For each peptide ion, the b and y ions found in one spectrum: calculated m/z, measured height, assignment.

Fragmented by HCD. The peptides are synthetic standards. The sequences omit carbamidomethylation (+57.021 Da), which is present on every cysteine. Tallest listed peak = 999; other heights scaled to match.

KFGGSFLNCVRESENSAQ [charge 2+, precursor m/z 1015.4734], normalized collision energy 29
[147.076,408] = y1
[218.114,179] = y2
[276.171,249] = b2
[305.146,67] = y3
[333.192,107] = b3
[390.214,74] = b4
[419.188,74] = y4
[477.246,139] = b5
[548.231,24] = y5
[624.314,177] = b6
[635.263,47] = y6
[698.346,51] = b12²⁺
[737.398,271] = b7
[741.862,54] = b13²⁺
[806.383,220] = b14²⁺
[851.441,120] = b8
[863.404,341] = b15²⁺
[906.920,421] = b16²⁺
[920.407,364] = y8
[942.439,999] = b17²⁺
[951.426,278] = y17²⁺
[1011.472,50] = b9
[1019.475,158] = y9
[1110.540,77] = b10
[1179.506,216] = y10
[1266.641,42] = b11
[1293.549,388] = y11
[1395.684,35] = b12
[1406.633,153] = y12
[1553.701,32] = y13

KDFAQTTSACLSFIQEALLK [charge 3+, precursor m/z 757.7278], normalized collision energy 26
[147.113,225] = y1
[244.129,12] = b2
[260.197,211] = y2
[351.213,14] = y6²⁺
[373.281,169] = y3
[391.198,27] = b3
[407.755,145] = y7²⁺
[444.318,156] = y4
[462.235,77] = b4
[475.733,39] = b9²⁺
[481.289,100] = y8²⁺
[524.805,87] = y9²⁺
[555.748,176] = b10²⁺
[573.361,259] = y5
[581.348,73] = y10²⁺
[590.293,165] = b5
[612.290,117] = b11²⁺
[655.806,202] = b12²⁺
[661.363,80] = y11²⁺
[691.341,79] = b6
[696.881,10] = y12²⁺
[701.419,784] = y6
[729.340,76] = b13²⁺
[740.397,46] = y13²⁺
[785.882,45] = b14²⁺
[792.389,125] = b7
[814.503,839] = y7
[841.445,32] = y15²⁺
[849.911,15] = b15²⁺
[914.433,75] = b16²⁺
[949.951,50] = b17²⁺
[950.458,345] = b9
[961.572,669] = y8
[1006.493,47] = b18²⁺
[1014.527,16] = y18²⁺
[1048.604,999] = y9
[1110.488,386] = b10
[1161.688,222] = y10
[1223.573,151] = b11
[1310.604,106] = b12
[1321.718,82] = y11
[1457.673,76] = b13

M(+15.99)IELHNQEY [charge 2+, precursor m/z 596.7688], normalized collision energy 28
[182.081,999] = y1
[261.127,713] = b2
[311.124,94] = y2
[377.681,91] = b6²⁺
[390.169,412] = b3
[439.182,38] = y3
[441.711,639] = b7²⁺
[503.253,93] = b4
[506.232,719] = b8²⁺
[553.225,67] = y4
[640.312,181] = b5
[690.284,238] = y5
[754.355,231] = b6
[803.368,233] = y6
[882.414,462] = b7
[932.411,700] = y7
[1011.456,415] = b8
[1045.495,122] = y8

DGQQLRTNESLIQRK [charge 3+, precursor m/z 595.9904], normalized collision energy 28
[147.113,113] = y1
[173.056,115] = b2
[272.682,119] = y4²⁺
[301.114,194] = b3
[329.224,104] = y5²⁺
[349.683,50] = b6²⁺
[372.740,246] = y6²⁺
[429.173,131] = b4
[431.272,335] = y3
[437.261,65] = y7²⁺
[457.228,101] = b8²⁺
[494.283,35] = y8²⁺
[521.749,194] = b9²⁺
[542.257,65] = b5
[544.357,630] = y4
[544.807,63] = y9²⁺
[565.265,81] = b10²⁺
[622.857,398] = y10²⁺
[657.441,308] = y5
[679.399,710] = y11²⁺
[698.358,68] = b6
[742.379,62] = b13²⁺
[743.428,999] = y12²⁺
[744.473,393] = y6
[807.458,178] = y13²⁺
[820.429,98] = b14²⁺
[873.515,108] = y7
[913.449,101] = b8
[987.558,52] = y8
[1042.491,74] = b9
[1088.606,49] = y9
[1129.523,70] = b10
[1242.607,62] = b11

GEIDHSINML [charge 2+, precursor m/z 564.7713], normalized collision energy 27
[132.102,416] = y1
[187.071,125] = b2
[263.142,251] = y2
[377.185,39] = y3
[433.704,94] = b8²⁺
[499.224,85] = b9²⁺
[639.273,101] = b6
[752.357,177] = b7
[866.400,999] = b8
[997.441,433] = b9

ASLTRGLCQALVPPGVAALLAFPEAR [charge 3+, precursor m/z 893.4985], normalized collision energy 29
[159.076,11] = b2
[175.119,37] = y1
[246.156,92] = y2
[472.251,236] = y4
[494.256,76] = b9²⁺
[529.774,205] = b10²⁺
[586.316,85] = b11²⁺
[619.320,386] = y5
[635.850,111] = b12²⁺
[656.375,388] = y13²⁺
[684.377,175] = b13²⁺
[690.357,450] = y6
[704.901,999] = y14²⁺
[732.903,33] = b14²⁺
[761.414,39] = b15²⁺
[803.441,336] = y7
[810.948,35] = b16²⁺
[846.467,54] = b17²⁺
[859.445,39] = b8
[881.985,98] = b18²⁺
[916.525,189] = y8
[938.527,70] = b19²⁺
[987.562,200] = y9
[995.069,25] = b20²⁺
[1030.588,43] = b21²⁺
[1058.599,250] = y10
[1171.625,78] = b11
[1214.689,52] = y12
[1270.694,423] = b12
[1311.742,824] = y13
[1367.746,508] = b13
[1408.795,247] = y14

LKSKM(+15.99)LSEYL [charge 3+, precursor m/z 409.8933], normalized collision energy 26
[132.102,999] = y1
[242.186,139] = b2
[295.165,56] = y2
[402.736,64] = b7²⁺
[467.257,277] = b8²⁺
[548.789,215] = b9²⁺
[604.349,56] = b5
[717.433,53] = b6
[933.507,236] = b8

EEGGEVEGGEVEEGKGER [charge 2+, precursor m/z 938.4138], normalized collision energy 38
[175.119,188] = y1
[259.092,171] = b2
[304.162,33] = y2
[316.114,73] = b3
[361.183,247] = y3
[373.135,221] = b4
[489.278,86] = y4
[502.178,146] = b5
[545.262,10] = y10²⁺
[546.299,488] = y5
[573.773,72] = y11²⁺
[601.246,68] = b6
[638.294,41] = y12²⁺
[675.342,336] = y6
[687.828,34] = y13²⁺
[730.289,15] = b7
[804.385,338] = y7
[809.371,36] = y16²⁺
[903.453,327] = y8
[973.375,12] = b10
[1032.496,115] = y9
[1089.517,250] = y10
[1146.539,999] = y11
[1275.581,704] = y12
[1374.650,249] = y13
[1503.692,13] = y14
[1617.735,29] = y16

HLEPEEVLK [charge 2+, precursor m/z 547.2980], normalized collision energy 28
[147.113,839] = y1
[251.150,999] = b2
[260.197,374] = y2
[359.265,145] = y3
[380.193,336] = b3
[417.703,78] = b7²⁺
[474.245,67] = b8²⁺
[488.308,73] = y4
[714.403,546] = y6
[735.331,291] = b6
[834.399,510] = b7
[843.446,871] = y7
[947.483,354] = b8
[956.530,466] = y8

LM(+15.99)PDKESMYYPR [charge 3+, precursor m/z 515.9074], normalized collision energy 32
[136.589,3] = y2²⁺
[175.119,117] = y1
[261.127,263] = b2
[272.172,336] = y2
[299.653,15] = y4²⁺
[435.235,314] = y3
[537.258,328] = y8²⁺
[594.771,191] = y9²⁺
[598.298,564] = y4
[643.298,999] = y10²⁺
[716.815,92] = y11²⁺
[729.339,226] = y5
[730.344,72] = b6
[816.371,638] = y6
[817.376,248] = b7
[945.413,450] = y7
[948.417,11] = b8
[1073.508,163] = y8
[1188.535,148] = y9

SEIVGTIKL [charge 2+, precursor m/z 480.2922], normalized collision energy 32
[132.102,38] = y1
[217.082,999] = b2
[260.197,414] = y2
[315.713,7] = y6²⁺
[330.166,255] = b3
[373.281,88] = y3
[429.234,20] = b4
[474.329,42] = y4
[531.350,438] = y5
[587.304,6] = b6
[630.419,446] = y6
[743.503,325] = y7
[872.545,12] = y8

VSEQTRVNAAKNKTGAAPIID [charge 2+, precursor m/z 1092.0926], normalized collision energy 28
[247.129,47] = y2
[457.266,376] = y4
[528.303,110] = y5
[757.409,53] = y8
[828.445,107] = b16²⁺
[863.963,899] = b17²⁺
[885.504,80] = y9
[912.490,85] = b18²⁺
[914.469,67] = b8
[969.032,699] = b19²⁺
[999.547,86] = y10
[1025.574,999] = b20²⁺
[1056.543,90] = b10
[1184.638,74] = b11
[1298.681,54] = b12
[1426.776,54] = b13
[1655.882,49] = b16
[1726.919,125] = b17

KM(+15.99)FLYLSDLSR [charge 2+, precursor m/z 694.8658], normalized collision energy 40
[175.119,475] = y1
[262.151,104] = y2
[276.138,164] = b2
[375.235,969] = y3
[423.206,43] = b3
[490.262,101] = y4
[536.290,25] = b4
[564.294,31] = b9²⁺
[577.294,413] = y5
[690.378,563] = y6
[699.353,23] = b5
[812.438,12] = b6
[853.441,999] = y7
[966.525,556] = y8
[1113.594,833] = y9
[1260.629,37] = y10

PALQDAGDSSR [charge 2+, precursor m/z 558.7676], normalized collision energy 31
[169.097,999] = b2
[175.119,44] = y1
[262.151,18] = y2
[282.181,391] = b3
[296.638,3] = y6²⁺
[349.183,256] = y3
[354.151,3] = y7²⁺
[410.240,173] = b4
[418.181,65] = y8²⁺
[464.210,40] = y4
[474.723,101] = y9²⁺
[510.241,16] = y10²⁺
[521.231,256] = y5
[525.267,156] = b5
[592.269,424] = y6
[596.304,25] = b6
[653.325,6] = b7
[707.295,624] = y7
[768.352,47] = b8
[835.354,522] = y8
[942.416,3] = b10
[948.438,516] = y9
[1019.475,269] = y10